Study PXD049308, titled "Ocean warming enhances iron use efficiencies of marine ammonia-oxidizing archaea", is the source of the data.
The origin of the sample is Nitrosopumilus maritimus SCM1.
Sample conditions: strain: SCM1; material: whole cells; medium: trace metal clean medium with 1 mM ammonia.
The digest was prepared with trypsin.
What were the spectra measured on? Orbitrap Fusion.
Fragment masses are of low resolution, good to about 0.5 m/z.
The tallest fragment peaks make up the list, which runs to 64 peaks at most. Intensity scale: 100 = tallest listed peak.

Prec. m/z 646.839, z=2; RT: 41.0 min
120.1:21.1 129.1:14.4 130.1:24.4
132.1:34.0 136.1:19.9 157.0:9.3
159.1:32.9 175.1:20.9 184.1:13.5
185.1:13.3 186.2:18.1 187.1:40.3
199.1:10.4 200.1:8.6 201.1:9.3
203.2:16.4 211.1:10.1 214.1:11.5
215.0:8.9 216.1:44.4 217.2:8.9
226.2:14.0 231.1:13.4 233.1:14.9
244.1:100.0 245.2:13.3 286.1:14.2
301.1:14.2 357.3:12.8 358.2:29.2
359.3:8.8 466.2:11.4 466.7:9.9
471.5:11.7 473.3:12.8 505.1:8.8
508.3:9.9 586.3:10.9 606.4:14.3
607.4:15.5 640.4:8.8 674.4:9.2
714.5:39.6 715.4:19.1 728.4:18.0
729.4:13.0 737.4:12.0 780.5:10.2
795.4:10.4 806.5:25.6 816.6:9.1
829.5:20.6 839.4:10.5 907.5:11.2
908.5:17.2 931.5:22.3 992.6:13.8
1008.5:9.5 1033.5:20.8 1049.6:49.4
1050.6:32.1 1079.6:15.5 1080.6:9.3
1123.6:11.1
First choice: GWGYDPIFIPK
P(correct): 0.99
Explained intensity: 41%; Cleavages seen: 5 of 10; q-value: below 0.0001; Source protein: Non-canonical purine NTP pyrophosphatase, rdgB/HAM1 family (Nmar_1530, A9A4X2); Position in protein: 140-150
Peak annotations:
y3: 357.3
y6: 714.5
y7: 829.5
y8: 992.6
y9: 1049.6
b3: 301.1
y1-H2O: 129.1
a2: 216.1
a8: 908.5
b2-H2O or y2-H2O: 226.2
b2 or y2: 244.1
immonium F: 120.1
immonium Y: 136.1
immonium W: 159.1
y6 iso1: 715.4
y9 iso1: 1050.6